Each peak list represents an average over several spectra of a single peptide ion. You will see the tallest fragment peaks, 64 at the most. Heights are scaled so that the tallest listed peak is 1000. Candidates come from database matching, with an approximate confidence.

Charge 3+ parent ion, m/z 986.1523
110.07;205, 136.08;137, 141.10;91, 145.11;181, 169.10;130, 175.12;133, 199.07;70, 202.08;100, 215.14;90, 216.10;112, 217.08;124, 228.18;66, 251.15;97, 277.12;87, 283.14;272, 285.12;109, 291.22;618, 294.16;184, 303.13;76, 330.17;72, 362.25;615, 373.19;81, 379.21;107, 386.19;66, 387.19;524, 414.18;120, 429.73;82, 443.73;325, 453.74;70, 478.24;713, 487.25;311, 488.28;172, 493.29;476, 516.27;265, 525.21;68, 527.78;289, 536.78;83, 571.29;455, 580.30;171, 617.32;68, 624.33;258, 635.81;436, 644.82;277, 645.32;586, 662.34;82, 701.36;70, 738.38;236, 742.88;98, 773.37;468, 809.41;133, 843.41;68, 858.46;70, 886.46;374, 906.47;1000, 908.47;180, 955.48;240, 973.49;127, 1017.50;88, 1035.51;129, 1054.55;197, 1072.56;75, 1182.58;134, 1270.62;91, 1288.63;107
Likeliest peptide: (+144.10)-AYHEQLSVSEITNSAFEPANMMAK(+144.10) (99%)
Elemental formula: C123[13C]6H202N32[15N]2O41S2
Calculated monoisotopic mass: 2955.4350 Da
Backbone bonds with an ion: 19 of 23
Residues whose order the peaks leave open: A1-Y2, T12-A15
Annotated peaks: 110.07: immonium H, 136.08: immonium Y, 141.10: internal-PA-CO, 145.11: cleaved tag, 169.10: internal-PA, 199.07: internal-SE-H2O, 202.08: internal-NS, 215.14: internal-IT, 216.10: internal-TN, 217.08: internal-SE, 277.12: internal-FE, 283.14: internal-PAN, 285.12: internal-TNS-H2O, 291.22: y1, 303.13: internal-TNS, 330.17: internal-SEI, 362.25: y2, 379.21: b2, 387.19: b5++, 414.18: internal-PANM, 443.73: b6++, 453.74: y7++, 478.24: b7-H2O++, 487.25: b7++, 488.28: a3, 493.29: y3, 516.27: b3, 527.78: b8-H2O++, 536.78: b8++, 571.29: b9-H2O++, 580.30: b9++, 617.32: a4, 624.33: y4, 635.81: b10-H2O++, 644.82: b10++, 645.32: b4, 701.36: b11++, 738.38: y5, 742.88: b12-H2O++, 773.37: b5, 809.41: y6, 843.41: b14-H2O++, 858.46: a6, 886.46: b6, 906.47: y7, 955.48: b7-H2O, 973.49: b7, 1017.50: y8-H2O, 1035.51: y8, 1054.55: b8-H2O, 1072.56: b8, 1182.58: y9, 1270.62: b10-H2O, 1288.63: b10

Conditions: Sample species: Plasmodium falciparum. Acquired with HCD fragmentation.